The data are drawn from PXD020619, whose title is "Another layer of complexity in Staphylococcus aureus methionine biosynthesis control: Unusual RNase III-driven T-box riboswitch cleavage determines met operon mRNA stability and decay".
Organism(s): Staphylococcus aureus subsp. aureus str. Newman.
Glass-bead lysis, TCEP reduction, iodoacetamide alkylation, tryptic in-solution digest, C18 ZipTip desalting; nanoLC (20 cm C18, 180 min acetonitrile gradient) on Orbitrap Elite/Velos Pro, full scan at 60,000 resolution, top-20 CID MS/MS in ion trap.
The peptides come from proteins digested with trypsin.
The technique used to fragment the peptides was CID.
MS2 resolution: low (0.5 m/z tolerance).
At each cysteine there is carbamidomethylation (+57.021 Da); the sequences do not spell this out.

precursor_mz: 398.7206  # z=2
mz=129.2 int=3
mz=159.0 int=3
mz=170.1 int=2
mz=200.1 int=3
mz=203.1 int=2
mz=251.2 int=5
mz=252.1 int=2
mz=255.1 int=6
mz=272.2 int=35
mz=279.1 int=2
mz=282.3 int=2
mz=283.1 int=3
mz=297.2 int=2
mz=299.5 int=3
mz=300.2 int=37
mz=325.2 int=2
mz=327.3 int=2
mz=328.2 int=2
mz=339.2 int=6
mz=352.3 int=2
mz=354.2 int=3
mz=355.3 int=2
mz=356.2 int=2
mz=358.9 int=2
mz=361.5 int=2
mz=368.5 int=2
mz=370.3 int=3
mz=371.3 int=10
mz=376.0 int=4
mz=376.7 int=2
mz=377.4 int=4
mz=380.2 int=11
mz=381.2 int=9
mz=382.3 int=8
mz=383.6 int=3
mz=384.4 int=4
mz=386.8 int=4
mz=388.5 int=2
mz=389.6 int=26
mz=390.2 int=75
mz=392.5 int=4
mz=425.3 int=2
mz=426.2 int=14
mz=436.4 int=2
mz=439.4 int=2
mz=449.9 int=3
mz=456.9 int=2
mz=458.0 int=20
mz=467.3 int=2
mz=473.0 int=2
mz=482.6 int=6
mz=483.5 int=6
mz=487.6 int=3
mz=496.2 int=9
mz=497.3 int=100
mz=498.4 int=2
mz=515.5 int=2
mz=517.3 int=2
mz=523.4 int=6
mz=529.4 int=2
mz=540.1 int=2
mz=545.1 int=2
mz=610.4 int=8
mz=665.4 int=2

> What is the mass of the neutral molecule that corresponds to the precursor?
795.427 Da, obtained as 2 × (m/z − 1.00728).

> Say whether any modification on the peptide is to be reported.
Yes, the peptide carries a heavy SILAC label on R7.

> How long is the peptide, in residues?
Number of residues: 7.

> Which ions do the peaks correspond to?
y3 at 339.2 | y4 at 426.2 | y5 at 497.3 | y6 at 610.4 | b2 at 300.2 | b3 at 371.3 | a2 at 272.2 | prec-H2O^2+ at 389.6 | y5 iso1 at 498.4

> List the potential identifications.
* WLASGPR(+10) | firm